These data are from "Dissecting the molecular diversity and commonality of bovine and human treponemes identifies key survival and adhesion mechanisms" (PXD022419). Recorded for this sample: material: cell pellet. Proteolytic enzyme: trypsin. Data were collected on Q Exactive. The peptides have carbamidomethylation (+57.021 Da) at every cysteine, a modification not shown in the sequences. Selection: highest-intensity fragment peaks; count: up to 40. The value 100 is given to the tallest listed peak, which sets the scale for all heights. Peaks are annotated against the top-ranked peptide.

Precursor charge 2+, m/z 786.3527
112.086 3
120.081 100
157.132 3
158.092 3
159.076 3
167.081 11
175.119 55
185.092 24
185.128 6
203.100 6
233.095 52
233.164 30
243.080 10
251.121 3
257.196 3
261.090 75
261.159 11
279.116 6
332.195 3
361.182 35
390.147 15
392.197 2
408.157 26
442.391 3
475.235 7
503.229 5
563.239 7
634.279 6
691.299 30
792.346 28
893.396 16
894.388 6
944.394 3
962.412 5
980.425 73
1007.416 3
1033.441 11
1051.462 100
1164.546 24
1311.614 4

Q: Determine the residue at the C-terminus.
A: Arginine, symbol R.

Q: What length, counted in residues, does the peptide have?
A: 15 residues.

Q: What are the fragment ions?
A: 1051.462 -> y11, 120.081 -> imm F, 261.090 -> b2, 980.425 -> y10, 175.119 -> y1, 233.095 -> a2, 361.182 -> y3, 233.164 -> internal-FI-CO, 691.299 -> y7, 792.346 -> y8, 408.157 -> b3, 1164.546 -> y12, 185.092 -> internal-TT-H2O, 893.396 -> y9, 390.147 -> b3-H2O, 261.159 -> internal-FI, 243.080 -> b2-H2O, 563.239 -> y5, 279.116 -> internal-MF, 634.279 -> y6, 203.100 -> internal-TT, 185.128 -> internal-IA, 962.412 -> y10-H2O, 503.229 -> b4-H2O, 1311.614 -> y13, 159.076 -> internal-AS, 332.195 -> internal-FIA, 157.132 -> internal-IA-CO, 251.121 -> internal-MF-CO, 112.086 -> imm R-NH3, 158.092 -> y1-NH3, 392.197 -> internal-MFI

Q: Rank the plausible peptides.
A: EMFIASTTGASDADR [confident]

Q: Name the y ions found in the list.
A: y1, y3, y5, y6, y7, y8, y9, y10, y11, y12 and y13.

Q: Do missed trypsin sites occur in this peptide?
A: No, none.

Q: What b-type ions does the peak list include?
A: b2 and b3.

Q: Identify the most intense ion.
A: m/z 1051.462 is y11: the last 11 residues (ASTTGASDADR), charge 1+.